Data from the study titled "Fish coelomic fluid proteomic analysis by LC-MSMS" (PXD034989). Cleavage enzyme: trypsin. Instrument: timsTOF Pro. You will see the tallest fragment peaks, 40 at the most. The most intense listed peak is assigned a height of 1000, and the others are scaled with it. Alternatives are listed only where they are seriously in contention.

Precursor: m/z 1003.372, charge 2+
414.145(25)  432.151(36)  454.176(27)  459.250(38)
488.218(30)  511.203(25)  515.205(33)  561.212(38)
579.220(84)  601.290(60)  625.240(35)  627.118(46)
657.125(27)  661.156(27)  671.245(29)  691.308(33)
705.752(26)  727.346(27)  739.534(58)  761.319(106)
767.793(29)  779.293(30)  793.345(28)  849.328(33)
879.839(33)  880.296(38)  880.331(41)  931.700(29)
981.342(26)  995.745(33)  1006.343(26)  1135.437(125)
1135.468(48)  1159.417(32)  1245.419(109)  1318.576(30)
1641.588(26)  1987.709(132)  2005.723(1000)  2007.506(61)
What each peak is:
601.290	y5+
761.319	y6+ +C(+57.02)
1135.437	y10+
625.240	y11++ +N
879.839	y15++
1245.419	b11+
432.151	b4-H2O+
579.220	b5-H2O+
2005.723	precursor+
Suggested sequence: SC(+57.02)TTFC(+57.02)NGDSDC(+57.02)PNNEK (90%)
Molecular formula: C76H116N24O34S3; Calculated mass: 2004.7248 Da; Matched intensity: 58%; From protein: Fibroin heavy chain-like isoform X1 (LOC113065083, A0A6P6M7Z9); Observed mass: 2004.729 Da; Residues whose order the peaks leave open: S1-C2, T3-C6, G8-D11, P13-K17